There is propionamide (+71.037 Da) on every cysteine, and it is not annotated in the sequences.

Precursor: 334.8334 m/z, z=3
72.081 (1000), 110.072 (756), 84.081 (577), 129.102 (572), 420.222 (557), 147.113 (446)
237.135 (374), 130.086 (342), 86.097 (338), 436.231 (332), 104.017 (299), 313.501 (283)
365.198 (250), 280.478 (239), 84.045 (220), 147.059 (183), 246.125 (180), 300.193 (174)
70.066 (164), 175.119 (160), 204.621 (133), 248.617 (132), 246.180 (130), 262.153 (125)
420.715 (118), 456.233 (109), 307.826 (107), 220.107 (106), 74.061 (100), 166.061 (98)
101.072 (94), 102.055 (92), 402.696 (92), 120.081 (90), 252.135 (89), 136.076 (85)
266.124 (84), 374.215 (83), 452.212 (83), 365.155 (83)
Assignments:
- y1 +K, 147.11
- y1^2, 74.06
- y2 +V, 246.18
- y3 +C, 420.22
- y7^2, 452.21
- b2 +VH, 237.14
- b3 +Q, 365.20
- b4 +A, 436.23
- y1-H2O, 129.10
- y1-NH3, 130.09
- prec-CH4SO^3, 313.50
- int. HQ, 266.12
- imm V, 72.08
- imm Q-NH3, 84.05
- imm K-NH3, 84.08
- imm Q, 101.07
- imm H, 110.07
Best match: VHQAM[Oxidation]CVK, probability 99%
Formula: C41H71N13O12S2
Bonds covered: 7 of 7
Taxon: Bos taurus
Measured neutral mass: 1001.478 Da
Residues the ladder does not order: none

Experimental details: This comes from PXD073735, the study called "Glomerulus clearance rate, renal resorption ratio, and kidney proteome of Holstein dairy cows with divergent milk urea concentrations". Biological source: Bos taurus. Experimental condition: strain: German Holstein; material: kidney cortex and medulla; medium: total mixed ration, 15% crude protein. Proteolysis: trypsin. These spectra were measured on Q Exactive HF.